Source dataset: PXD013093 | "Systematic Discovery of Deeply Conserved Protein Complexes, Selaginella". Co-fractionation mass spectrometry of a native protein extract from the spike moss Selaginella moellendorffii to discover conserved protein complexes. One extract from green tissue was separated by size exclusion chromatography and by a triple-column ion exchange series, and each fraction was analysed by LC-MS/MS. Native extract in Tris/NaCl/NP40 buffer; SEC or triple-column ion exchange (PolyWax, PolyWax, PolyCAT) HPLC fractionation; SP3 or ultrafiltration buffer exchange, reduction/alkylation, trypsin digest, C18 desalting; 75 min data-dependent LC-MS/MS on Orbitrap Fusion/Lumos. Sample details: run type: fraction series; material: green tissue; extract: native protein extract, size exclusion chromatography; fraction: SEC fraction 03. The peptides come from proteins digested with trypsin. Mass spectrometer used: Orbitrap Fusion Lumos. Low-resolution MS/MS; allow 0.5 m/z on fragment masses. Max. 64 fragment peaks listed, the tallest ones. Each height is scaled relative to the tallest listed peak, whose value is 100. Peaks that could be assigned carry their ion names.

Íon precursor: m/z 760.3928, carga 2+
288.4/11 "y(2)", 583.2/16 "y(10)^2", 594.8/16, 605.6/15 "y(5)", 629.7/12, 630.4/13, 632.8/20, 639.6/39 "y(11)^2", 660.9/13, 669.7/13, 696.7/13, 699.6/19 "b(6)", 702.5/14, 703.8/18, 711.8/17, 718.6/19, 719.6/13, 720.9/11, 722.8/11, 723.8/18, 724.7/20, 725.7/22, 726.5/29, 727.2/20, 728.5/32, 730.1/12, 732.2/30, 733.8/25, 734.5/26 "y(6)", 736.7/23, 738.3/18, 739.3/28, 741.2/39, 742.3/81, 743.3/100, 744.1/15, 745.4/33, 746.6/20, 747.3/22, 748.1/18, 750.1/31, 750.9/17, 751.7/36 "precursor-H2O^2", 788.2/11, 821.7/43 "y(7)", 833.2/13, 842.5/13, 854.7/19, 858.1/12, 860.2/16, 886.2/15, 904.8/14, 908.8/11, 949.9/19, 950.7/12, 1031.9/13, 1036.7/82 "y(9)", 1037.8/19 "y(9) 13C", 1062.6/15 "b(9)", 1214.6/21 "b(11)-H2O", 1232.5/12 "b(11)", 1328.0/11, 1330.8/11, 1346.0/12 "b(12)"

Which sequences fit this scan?
1) ELLQSQSEM[Oxidation]GIIR (high)

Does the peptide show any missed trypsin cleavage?
None.

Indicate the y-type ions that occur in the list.
y2, y5, y6, y7, y9, y10 and y11.

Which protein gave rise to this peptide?
Cupin type-1 domain-containing protein (SELMODRAFT_127584, D8SYC8), residues 157 to 169; it is shared, with other genes numbering 1.